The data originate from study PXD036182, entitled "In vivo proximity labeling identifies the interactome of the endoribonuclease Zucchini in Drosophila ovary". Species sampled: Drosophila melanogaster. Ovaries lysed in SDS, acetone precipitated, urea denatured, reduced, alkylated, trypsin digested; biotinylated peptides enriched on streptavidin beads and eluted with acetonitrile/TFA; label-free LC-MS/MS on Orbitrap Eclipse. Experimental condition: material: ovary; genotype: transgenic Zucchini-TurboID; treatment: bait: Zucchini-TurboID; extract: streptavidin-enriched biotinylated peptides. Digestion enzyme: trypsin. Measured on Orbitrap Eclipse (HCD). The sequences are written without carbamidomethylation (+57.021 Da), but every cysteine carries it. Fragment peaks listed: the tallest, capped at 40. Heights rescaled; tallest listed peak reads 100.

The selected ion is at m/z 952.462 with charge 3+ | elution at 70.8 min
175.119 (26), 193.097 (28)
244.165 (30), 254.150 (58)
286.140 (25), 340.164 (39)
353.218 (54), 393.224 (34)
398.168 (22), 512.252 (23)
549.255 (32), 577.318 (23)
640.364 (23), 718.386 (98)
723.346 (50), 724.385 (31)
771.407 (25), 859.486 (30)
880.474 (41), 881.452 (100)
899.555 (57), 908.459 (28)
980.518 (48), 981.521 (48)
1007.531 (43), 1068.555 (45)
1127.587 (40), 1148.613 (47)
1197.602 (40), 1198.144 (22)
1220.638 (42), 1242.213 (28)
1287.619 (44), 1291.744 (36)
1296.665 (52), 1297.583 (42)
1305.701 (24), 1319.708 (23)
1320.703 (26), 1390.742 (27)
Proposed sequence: DPANINWASAGAEYVVESTGVFTTIDK
Certainty: 90%
Mods: none | Molecular formula: C127H191N31O44 | Monoisotopic mass: 2854.3661 Da | Explained intensity: 24% | Bonds covered: 10 of 26 | Protein: Glyceraldehyde-3-phosphate dehydrogenase 1 (Gapdh1, P07486) | Position in protein: 78-104 | Precursor neutral mass: 2854.364 Da
Annotated peaks:
175.119 (26) <unassigned>, 193.097 (28) <unassigned>
244.165 (30) <unassigned>, 254.150 (58) <unassigned>
286.140 (25) <unassigned>, 340.164 (39) <unassigned>
353.218 (54) <unassigned>, 393.224 (34) <unassigned>
398.168 (22) <b4>, 512.252 (23) <unassigned>
549.255 (32) <unassigned>, 577.318 (23) <y5>
640.364 (23) <unassigned>, 718.386 (98) <unassigned>
723.346 (50) <unassigned>, 724.385 (31) <y6>
771.407 (25) <unassigned>, 859.486 (30) <unassigned>
880.474 (41) <y8>, 881.452 (100) <unassigned>
899.555 (57) <unassigned>, 908.459 (28) <y17²⁺>
980.518 (48) <unassigned>, 981.521 (48) <y9>
1007.531 (43) <unassigned>, 1068.555 (45) <y10>
1127.587 (40) <unassigned>, 1148.613 (47) <unassigned>
1197.602 (40) <y11>, 1198.144 (22) <unassigned>
1220.638 (42) <unassigned>, 1242.213 (28) <unassigned>
1287.619 (44) <unassigned>, 1291.744 (36) <unassigned>
1296.665 (52) <y12>, 1297.583 (42) <b13>
1305.701 (24) <unassigned>, 1319.708 (23) <unassigned>
1320.703 (26) <unassigned>, 1390.742 (27) <unassigned>